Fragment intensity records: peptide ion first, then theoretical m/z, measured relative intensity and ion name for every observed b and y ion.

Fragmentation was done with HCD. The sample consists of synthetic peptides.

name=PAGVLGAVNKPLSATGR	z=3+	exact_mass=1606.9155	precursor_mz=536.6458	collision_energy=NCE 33
'701.394','100.0' <y7>
'226.119','37.0' <b3>
'325.187','22.0' <b4>
'642.375','20.0' <y13++>
'491.257','18.0' <y5>
'943.532','16.0' <y9>
'720.420','15.0' <y15++>
'585.833','14.0' <y12++>
'169.097','13.0' <b2>
'755.939','13.0' <y16++>
'566.330','11.0' <b7>
'604.341','10.0' <y6>
'351.201','8.0' <y7++>
'829.489','8.0' <y8>
'1170.659','7.0' <y12>
'1042.600','6.0' <y10>
'438.271','5.0' <b5>
'404.225','4.0' <y4>
'415.248','4.0' <y8++>
'495.293','4.0' <b6>
'665.398','4.0' <b8>
'333.188','3.0' <y3>
'472.270','3.0' <y9++>
'521.804','3.0' <y10++>
'557.322','3.0' <y11++>
'175.119','2.0' <y1>
'691.909','2.0' <y14++>
'779.441','2.0' <b9>
'1113.637','2.0' <y11>
'232.140','1.0' <y2>
'1283.743','1.0' <y13>
END

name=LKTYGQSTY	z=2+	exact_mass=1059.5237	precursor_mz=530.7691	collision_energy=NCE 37
'182.081','100.0' <y1>
'283.129','33.0' <y2>
'242.186','29.0' <b2>
'343.234','13.0' <b3>
'691.377','9.0' <b6>
'947.447','7.0' <y8>
'506.297','6.0' <b4>
'778.409','6.0' <b7>
'563.319','5.0' <b5>
'370.161','4.0' <y3>
'879.457','3.0' <b8>
'346.192','2.0' <b6++>
END

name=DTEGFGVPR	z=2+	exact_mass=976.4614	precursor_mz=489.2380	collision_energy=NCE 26
'632.352','100.0' <y6>
'428.262','69.0' <y4>
'761.394','61.0' <y7>
'272.172','52.0' <y2>
'575.330','32.0' <y5>
'217.082','30.0' <b2>
'403.146','13.0' <b4>
'371.240','7.0' <y3>
'346.124','5.0' <b3>
'550.214','5.0' <b5>
'607.236','4.0' <b6>
'706.304','4.0' <b7>
'175.119','3.0' <y1>
'288.169','3.0' <y5++>
'381.201','3.0' <y7++>
'431.725','2.0' <y8++>
END